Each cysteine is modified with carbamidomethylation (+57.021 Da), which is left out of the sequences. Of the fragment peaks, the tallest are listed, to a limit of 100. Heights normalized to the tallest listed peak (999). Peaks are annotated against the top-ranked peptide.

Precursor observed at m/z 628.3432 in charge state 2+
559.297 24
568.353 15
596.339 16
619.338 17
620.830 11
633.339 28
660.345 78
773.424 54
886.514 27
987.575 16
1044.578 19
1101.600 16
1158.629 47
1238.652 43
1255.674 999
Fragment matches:
559.297	y6
660.345	y7
773.424	y8
886.514	y9
987.575	y10
1044.578	y11
1101.600	y12
1158.629	y13
596.339	b7
619.338	p-H2O++
1255.674	p
Proposed peptides:
1. PGGGTLLTNAGAAR - 99%
Modifications: none; Mass error: +3.0 ppm; Matched intensity: 93%; Bond coverage: 8 of 13; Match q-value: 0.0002; Neutral mass: 1254.672 Da

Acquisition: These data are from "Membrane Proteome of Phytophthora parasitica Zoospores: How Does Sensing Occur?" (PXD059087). Source species: Phytophthora nicotianae. Recorded for this sample: material: zoospore flagella membrane fraction; time: zoospore stage; medium: V8 liquid medium, then 2% water agar for 7 days, zoospores released in water; extract: membrane-enriched (Mem-PER), SDS-PAGE gel band in-gel tryptic digest. Enzyme: trypsin. The instrument in this experiment was timsTOF Pro.